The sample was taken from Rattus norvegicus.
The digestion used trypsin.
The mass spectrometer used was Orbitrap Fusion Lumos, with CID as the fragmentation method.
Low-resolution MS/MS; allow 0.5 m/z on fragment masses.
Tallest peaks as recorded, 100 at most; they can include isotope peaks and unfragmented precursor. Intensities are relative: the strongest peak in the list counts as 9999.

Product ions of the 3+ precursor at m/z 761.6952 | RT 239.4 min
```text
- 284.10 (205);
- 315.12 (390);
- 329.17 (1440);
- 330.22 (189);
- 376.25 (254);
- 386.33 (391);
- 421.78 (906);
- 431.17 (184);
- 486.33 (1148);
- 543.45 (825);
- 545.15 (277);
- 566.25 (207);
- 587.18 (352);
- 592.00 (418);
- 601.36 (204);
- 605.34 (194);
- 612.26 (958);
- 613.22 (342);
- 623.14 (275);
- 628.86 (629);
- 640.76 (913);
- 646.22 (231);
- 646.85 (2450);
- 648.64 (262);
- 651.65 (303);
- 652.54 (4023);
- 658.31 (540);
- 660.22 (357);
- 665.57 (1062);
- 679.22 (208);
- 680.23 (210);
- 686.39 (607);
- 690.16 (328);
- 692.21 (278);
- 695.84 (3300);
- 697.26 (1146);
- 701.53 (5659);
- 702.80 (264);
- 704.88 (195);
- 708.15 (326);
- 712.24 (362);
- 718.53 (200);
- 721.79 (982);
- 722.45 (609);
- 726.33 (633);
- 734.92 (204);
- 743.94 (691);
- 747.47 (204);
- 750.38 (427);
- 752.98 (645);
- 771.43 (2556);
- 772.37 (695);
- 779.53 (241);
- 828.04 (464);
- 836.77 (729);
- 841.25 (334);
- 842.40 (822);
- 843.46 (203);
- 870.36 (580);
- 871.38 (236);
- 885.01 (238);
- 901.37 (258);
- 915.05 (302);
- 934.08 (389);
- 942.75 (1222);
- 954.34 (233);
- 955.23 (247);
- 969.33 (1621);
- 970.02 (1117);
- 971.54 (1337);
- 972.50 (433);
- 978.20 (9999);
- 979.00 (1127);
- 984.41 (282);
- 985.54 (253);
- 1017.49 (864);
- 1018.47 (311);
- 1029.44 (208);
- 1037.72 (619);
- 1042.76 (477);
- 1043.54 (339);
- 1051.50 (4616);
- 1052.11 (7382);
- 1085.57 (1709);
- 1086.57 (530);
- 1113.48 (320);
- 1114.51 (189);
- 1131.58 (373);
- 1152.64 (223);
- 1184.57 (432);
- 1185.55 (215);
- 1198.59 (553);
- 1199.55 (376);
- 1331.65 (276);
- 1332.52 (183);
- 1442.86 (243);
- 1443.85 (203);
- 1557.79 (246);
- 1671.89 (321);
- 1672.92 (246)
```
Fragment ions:
  329.17 y2
  612.26 y5
  726.33 y6
  1198.59 y10
  486.33 b3
  601.36 b4
  658.31 b5
  771.43 b6
  842.40 b7
  421.78 b7²⁺
  971.54 b8
  1085.57 b9
  543.45 b9²⁺
  592.00 b10²⁺
  665.57 b11²⁺
  1442.86 b12
  721.79 b12²⁺
  1557.79 b13
  779.53 b13²⁺
  1671.89 b14
  885.01 b15²⁺
  942.75 b16²⁺
  978.20 b17²⁺
  1051.50 b18²⁺
  613.22 y5 isotope
  772.37 b6 isotope
  843.46 b7 isotope
  972.50 b8 isotope
  1086.57 b9 isotope
  1199.55 y10 isotope
  1443.85 b12 isotope
  1672.92 b14 isotope
Call: [TMT6plex]-NAADGIAENPFLDNPDAFY
Confidence in the match: fairly high, 90%
Could also be: none found
Mods: a TMT 6/10/11-plex tag on the N-terminus
Chemical formula: C100[13C]4H148N23[15N]O34
Theoretical neutral mass: 2282.0694 Da
Cleavages seen: 16 of 18
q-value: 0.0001
Protein match: Pleckstrin (Plek, Q4KM33)
Protein's organism: Rattus norvegicus
Measured neutral mass: 2282.064 Da
Peptide ends: one end was not made by the enzyme
Order not fixed by the main ion series: N1-A3